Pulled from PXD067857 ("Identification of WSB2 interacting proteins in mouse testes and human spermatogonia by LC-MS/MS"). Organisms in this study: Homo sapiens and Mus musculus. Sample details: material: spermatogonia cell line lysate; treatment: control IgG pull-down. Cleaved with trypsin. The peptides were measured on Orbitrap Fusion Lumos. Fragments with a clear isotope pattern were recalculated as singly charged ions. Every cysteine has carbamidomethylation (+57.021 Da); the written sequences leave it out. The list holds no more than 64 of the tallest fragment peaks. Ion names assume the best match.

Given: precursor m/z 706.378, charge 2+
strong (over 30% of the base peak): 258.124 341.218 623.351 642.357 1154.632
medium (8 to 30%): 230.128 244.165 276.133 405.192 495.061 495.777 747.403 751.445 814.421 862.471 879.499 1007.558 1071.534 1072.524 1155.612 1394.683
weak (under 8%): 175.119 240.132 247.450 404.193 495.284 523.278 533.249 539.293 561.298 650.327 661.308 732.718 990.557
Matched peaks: 244.165 y2, 341.218 y3, 623.351 y6, 751.445 y7, 879.499 y8, 1007.558 y9, 1154.632 y10, 258.124 b2, 405.192 b3, 533.249 b4, 661.308 b5, 1071.534 b9, 862.471 y8-NH3, 495.777 y9-NH3(2+), 230.128 a2, 276.133 FQ internal, 404.193 FQQ internal
Rank 1: AWFQQKPGQPPK, 99%
Chemical formula: C67H98N18O16
Theoretical neutral mass: 1410.7408 Da
Intensity explained: 71%
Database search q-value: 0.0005
Residues whose order the peaks leave open: A1-W2, P7-Q9, P11-K12